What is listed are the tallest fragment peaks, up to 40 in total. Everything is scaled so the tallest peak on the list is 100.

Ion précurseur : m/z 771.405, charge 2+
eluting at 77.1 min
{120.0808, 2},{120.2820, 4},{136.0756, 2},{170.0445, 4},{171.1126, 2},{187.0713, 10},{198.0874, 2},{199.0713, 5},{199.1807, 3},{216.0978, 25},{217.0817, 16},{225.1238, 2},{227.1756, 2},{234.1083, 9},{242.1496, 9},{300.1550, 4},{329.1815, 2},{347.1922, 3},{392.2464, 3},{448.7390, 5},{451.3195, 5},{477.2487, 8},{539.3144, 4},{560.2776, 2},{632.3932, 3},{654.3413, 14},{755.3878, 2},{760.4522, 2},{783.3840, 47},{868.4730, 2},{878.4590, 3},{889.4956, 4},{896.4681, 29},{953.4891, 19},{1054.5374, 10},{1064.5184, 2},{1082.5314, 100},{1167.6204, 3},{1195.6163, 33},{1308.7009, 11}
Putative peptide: [+304.2071]-SFDELGEIIQS (99%)
Modifications: a TMTpro tag on the N-terminus | Chemical formula: C62[13C]7H109N13[15N]2O24 | Calculated monoisotopic mass: 1540.7945 Da | Cleavages seen: 9 of 10 | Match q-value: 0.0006 | Protein: ATP-citrate synthase (Acly, Q91V92) | Residues: 779-789 | Organism: Mus musculus | Neutral mass: 1540.795 Da | Peptide ends: one end was not made by the enzyme
Peak identities:
{120.0808, 2} F immonium,{120.2820, 4} none,{136.0756, 2} none,{170.0445, 4} none,{171.1126, 2} internal LG,{187.0713, 10} internal GE,{198.0874, 2} none,{199.0713, 5} none,{199.1807, 3} internal II-CO,{216.0978, 25} y2-H2O,{217.0817, 16} y2-NH3,{225.1238, 2} none,{227.1756, 2} internal II,{234.1083, 9} y2,{242.1496, 9} internal IQ,{300.1550, 4} internal ELG,{329.1815, 2} y3-H2O,{347.1922, 3} y3,{392.2464, 3} b1,{448.7390, 5} none,{451.3195, 5} none,{477.2487, 8} none,{539.3144, 4} b2,{560.2776, 2} none,{632.3932, 3} none,{654.3413, 14} b3,{755.3878, 2} a4,{760.4522, 2} none,{783.3840, 47} b4,{868.4730, 2} a5,{878.4590, 3} b5-H2O,{889.4956, 4} none,{896.4681, 29} b5,{953.4891, 19} b6,{1054.5374, 10} a7,{1064.5184, 2} b7-H2O,{1082.5314, 100} b7,{1167.6204, 3} a8,{1195.6163, 33} b8,{1308.7009, 11} b9

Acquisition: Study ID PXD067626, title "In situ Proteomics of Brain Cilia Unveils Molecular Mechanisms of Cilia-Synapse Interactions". Sample: Mus musculus. The sample: extract: streptavidin-enriched biotinylated proteins; fraction: fraction 3. Digestion protease: trypsin. Ions fragmented via HCD.